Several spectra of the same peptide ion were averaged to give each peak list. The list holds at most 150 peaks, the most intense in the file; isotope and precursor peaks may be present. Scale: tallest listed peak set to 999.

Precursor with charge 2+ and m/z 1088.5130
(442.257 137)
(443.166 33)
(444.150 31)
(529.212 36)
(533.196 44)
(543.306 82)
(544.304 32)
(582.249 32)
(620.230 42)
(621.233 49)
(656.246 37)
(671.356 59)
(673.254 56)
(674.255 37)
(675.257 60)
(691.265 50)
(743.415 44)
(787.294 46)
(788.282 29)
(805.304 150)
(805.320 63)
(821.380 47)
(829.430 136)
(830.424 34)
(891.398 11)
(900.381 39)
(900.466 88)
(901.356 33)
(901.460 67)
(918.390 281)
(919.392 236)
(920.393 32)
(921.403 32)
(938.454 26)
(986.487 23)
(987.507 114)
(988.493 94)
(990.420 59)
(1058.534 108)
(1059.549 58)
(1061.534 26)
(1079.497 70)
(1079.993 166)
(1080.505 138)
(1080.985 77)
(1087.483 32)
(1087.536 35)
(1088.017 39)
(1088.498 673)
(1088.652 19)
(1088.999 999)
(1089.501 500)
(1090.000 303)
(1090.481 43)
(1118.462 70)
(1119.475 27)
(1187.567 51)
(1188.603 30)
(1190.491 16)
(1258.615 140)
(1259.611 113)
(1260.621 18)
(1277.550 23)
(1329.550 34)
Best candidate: AAC[Carbamidomethyl]TESANIAEASASAQTPTPK
Estimated confidence: 99%
Modifications: carbamidomethylation on C3 | Formula: C88H146N26O36S | Theoretical neutral mass: 2175.0114 Da | Backbone bonds with an ion: 13 of 21 | Stretches of unproven order: A1-E5, S15-A16, P19-K22
Annotation: 442.257 y4, 543.306 y5, 671.356 y6, 829.430 y8, 900.466 y9, 987.507 y10, 1058.534 y11, 1187.567 y12, 1258.615 y13, 533.196 b5, 620.230 b6, 691.265 b7, 805.320 b8, 918.390 b9, 1118.462 b11, 673.254 b7-H2O, 787.294 b8-H2O, 788.282 b8-NH3, 900.381 b9-H2O, 901.356 b9-NH3, 1329.550 b14-H2O, 1090.481 a11, 1079.497 precursor-H2O++, 1079.993 precursor-NH3++, 1088.498 precursor++, 544.304 y5 13C, 674.255 b7-H2O 13C, 830.424 y8 13C, 901.460 y9 13C, 919.392 b9 13C, 920.393 b9 13C2, 921.403 b9 13C3, 1059.549 y11 13C, 1080.505 precursor-NH3++ 13C, 1088.999 precursor++ 13C, 1089.501 precursor++ 13C2, 1090.000 precursor++ 13C3, 1119.475 b11 13C, 1259.611 y13 13C, 1260.621 y13 13C2

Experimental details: This one is from Zea mays. Note that fragmentation was by CID.